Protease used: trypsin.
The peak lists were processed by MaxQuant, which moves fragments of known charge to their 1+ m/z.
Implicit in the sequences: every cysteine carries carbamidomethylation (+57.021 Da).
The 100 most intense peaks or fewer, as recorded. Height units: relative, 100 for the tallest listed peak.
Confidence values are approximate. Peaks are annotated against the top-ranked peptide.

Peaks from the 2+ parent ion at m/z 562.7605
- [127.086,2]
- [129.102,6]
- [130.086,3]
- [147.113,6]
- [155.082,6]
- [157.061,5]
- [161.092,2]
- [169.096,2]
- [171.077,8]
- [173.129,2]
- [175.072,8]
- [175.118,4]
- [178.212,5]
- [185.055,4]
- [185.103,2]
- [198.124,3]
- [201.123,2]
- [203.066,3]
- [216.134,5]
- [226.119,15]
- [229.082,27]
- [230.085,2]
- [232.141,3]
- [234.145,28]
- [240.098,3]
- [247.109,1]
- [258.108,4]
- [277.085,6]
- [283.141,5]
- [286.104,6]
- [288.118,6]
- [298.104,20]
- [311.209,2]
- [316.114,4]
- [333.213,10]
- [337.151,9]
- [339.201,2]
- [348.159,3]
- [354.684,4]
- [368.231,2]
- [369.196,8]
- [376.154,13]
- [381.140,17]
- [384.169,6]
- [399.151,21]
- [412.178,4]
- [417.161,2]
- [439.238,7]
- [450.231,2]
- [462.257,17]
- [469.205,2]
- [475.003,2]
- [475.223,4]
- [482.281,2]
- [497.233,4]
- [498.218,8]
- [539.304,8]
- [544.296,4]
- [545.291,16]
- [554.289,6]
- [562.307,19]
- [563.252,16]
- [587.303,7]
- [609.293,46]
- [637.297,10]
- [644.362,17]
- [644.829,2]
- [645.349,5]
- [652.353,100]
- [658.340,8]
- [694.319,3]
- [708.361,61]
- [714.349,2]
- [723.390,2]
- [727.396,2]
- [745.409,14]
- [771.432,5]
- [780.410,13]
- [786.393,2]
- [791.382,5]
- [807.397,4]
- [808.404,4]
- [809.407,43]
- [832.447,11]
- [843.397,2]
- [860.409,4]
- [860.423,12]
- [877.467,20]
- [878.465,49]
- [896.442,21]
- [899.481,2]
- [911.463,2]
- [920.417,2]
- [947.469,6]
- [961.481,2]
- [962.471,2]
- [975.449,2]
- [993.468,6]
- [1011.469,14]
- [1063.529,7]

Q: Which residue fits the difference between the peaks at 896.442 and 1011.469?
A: The peaks are 115.027 apart, matching aspartate (D) with residue mass 115.027.

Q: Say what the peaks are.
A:
mz,ion
147.113,y1
234.145,y2
333.213,y3
462.257,y4
609.293,y5
708.361,y6
354.684,y6^2
809.407,y7
896.442,y8
1011.469,y9
229.082,b2
316.114,b3
417.161,b4
129.102,y1-H2O
130.086,y1-NH3
216.134,y2-H2O
545.291,y5-CH4SO
644.362,y6-CH4SO
745.409,y7-CH4SO
832.447,y8-CH4SO
947.469,y9-CH4SO
497.233,y9-H2O^2
298.104,b3-H2O
399.151,b4-H2O
498.218,b5-H2O
288.118,a3
348.159,internal TVM[Oxidation]
376.154,internal VM[Oxidation]E
475.223,internal VM[Oxidation]EV
230.085,b2 isotope

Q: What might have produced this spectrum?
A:
1. [Acetyl]-ADSTVM[Oxidation]EVSK, 0.99

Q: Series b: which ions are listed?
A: b2, b3 and b4.

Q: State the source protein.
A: Cell division cycle and apoptosis regulator protein 1 (LOC113499337, A0A7E5W4N0, Trichoplusia ni), residues 2 to 11.

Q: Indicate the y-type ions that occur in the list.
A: y1, y2, y3, y4, y5, y6, y7, y8 and y9.